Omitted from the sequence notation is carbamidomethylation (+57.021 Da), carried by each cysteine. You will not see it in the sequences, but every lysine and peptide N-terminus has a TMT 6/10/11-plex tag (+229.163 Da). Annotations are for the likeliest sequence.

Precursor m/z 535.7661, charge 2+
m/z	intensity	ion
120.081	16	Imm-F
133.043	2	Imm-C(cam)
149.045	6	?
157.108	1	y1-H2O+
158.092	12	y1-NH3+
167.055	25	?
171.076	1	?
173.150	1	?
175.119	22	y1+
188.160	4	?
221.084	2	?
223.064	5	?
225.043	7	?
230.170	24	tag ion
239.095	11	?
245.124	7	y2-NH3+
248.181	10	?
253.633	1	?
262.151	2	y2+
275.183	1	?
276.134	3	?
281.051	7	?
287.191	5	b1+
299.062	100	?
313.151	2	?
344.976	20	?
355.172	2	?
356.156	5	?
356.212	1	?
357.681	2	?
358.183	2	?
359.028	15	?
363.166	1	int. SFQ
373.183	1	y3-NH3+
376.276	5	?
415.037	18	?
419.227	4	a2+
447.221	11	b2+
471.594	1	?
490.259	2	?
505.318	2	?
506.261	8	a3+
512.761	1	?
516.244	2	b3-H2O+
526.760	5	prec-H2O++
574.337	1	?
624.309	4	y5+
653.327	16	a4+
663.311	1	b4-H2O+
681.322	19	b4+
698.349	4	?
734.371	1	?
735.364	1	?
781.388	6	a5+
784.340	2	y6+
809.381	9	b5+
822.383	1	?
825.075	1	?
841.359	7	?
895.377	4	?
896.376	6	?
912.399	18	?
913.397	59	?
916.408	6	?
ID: GCSFQSR 99%
Modifications: only the fixed ones
Formula: C41[13C]4H72N13[15N]O14S
Calculated mass: 1069.5178 Da
Precursor mass error: -0.1 ppm
Matched intensity: 32%
Backbone bonds with an ion: 5 of 6
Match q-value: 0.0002
Protein match: Protein FAM83E (FAM83E, Q2M2I3)
Location: 220-226
Taxon: Homo sapiens
Neutral mass: 1069.518 Da
Stretches of unproven order: S3-F4

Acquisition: The sample analysed here came from Homo sapiens. Experimental condition: material: lung tissue; clinical group: never-smoker lung adenocarcinoma without EGFR or ALK alteration; extract: tryptic peptides, high-pH reversed-phase fraction, global proteome; fraction: 10. Cleaved with trypsin. For these measurements the instrument was Q Exactive and fragmentation was done by HCD.